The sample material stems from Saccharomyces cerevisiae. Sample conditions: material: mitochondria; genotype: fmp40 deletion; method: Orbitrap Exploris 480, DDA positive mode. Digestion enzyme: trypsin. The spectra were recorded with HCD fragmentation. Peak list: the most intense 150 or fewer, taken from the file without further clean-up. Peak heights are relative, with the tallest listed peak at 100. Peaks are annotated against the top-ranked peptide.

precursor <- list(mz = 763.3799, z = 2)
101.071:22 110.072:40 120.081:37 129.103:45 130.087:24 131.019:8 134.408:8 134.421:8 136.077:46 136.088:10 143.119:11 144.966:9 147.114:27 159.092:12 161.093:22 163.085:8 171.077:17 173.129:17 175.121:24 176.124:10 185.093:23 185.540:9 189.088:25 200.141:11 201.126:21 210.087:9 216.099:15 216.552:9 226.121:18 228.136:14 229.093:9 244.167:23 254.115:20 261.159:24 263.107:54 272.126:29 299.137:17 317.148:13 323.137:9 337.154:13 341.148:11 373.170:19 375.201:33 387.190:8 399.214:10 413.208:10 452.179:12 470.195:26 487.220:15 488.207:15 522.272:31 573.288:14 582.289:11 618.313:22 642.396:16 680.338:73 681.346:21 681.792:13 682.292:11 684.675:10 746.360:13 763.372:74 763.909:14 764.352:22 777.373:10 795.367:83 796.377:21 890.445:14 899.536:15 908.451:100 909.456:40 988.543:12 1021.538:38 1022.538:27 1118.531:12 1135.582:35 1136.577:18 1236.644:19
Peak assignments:
147.114,y1 +K
261.159,y2 +N
375.201,y3 +N
522.272,y4 +F
680.338,y6 +GT
795.367,y7 +N[+0.9840]
908.451,y8 +L
1021.538,y9 +L
1135.582,y10 +N
189.088,b2 +TS
618.313,b6
129.103,y1-H2O
130.087,y1-NH3
890.445,y8-H2O
171.077,b2-H2O
272.126,b3-H2O
373.170,b4-H2O
487.220,b5-H2O
488.207,b5-NH3
161.093,a2
200.141,internal-NL-CO
216.099,internal-TN
228.136,internal-NL
229.093,internal-NN
299.137,internal-TTN-H2O
317.148,internal-TTN
387.190,internal-LN[+0.9840]GT
120.081,immonium F
681.346,y6 isotope
796.377,y7 isotope
909.456,y8 isotope
1022.538,y9 isotope
1136.577,y10 isotope
Proposed peptides: {"TSTTNLLN[+0.9840]GTFNNK": "99%"}
PTMs: deamidation on N8 | Formula: C64H104N18O25 | Theoretical neutral mass: 1524.7420 Da | Intensity explained: 55% | Backbone bonds with an ion: 10 of 13 | From protein: Small ribosomal subunit protein uS3m (VAR1, P02381) | Location: 342-355 | Residues the ladder does not order: T1-S2, G9-T10